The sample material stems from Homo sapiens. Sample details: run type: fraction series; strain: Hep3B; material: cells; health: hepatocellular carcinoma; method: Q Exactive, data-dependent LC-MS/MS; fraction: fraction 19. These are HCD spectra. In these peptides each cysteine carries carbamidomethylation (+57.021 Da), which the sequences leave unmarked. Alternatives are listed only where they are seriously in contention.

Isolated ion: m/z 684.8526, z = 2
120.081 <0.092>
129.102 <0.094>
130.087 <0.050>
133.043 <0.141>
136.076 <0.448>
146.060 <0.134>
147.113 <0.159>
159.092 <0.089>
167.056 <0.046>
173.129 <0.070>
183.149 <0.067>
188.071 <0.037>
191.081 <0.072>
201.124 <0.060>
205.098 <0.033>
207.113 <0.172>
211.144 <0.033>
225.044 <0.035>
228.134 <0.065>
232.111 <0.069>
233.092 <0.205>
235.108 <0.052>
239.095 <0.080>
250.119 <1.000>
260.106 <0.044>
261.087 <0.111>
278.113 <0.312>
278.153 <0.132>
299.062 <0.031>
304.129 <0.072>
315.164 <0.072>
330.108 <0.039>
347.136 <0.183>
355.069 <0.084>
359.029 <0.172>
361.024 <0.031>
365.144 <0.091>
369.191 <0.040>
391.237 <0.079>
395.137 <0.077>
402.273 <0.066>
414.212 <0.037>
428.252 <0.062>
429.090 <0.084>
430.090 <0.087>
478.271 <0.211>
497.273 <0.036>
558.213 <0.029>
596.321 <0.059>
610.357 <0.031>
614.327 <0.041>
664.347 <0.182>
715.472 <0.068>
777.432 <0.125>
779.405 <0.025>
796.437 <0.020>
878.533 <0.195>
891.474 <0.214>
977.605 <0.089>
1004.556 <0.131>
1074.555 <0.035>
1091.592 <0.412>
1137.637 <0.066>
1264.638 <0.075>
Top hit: NYSLNLWSIMK
Assignment confidence: 99%
Close rivals: n/a
Modified residues: none; Chemical formula: C63H97N15O17S; Monoisotopic mass: 1367.6908 Da; Share of listed intensity explained: 62%; Backbone bonds with an ion: 9 of 10; Observed mass: 1367.691 Da
Interpreted peaks: y1 147.113, y2 278.153, y3 391.237, y4 478.271, y5 664.347, y6 777.432, y7 891.474, y8 1004.556, y9 1091.592, b2 278.113, b3 365.144, y1-H2O 129.102, y1-NH3 130.087, y9-NH3 1074.555, b2-H2O 260.106, b2-NH3 261.087, b3-H2O 347.136, a2 250.119, int(SL-CO) 173.129, int(SL) 201.124, int(LN) 228.134, int(SLN) 315.164, int(NLW) 414.212, int(SLNL) 428.252, immonium Y 136.076, immonium W 159.092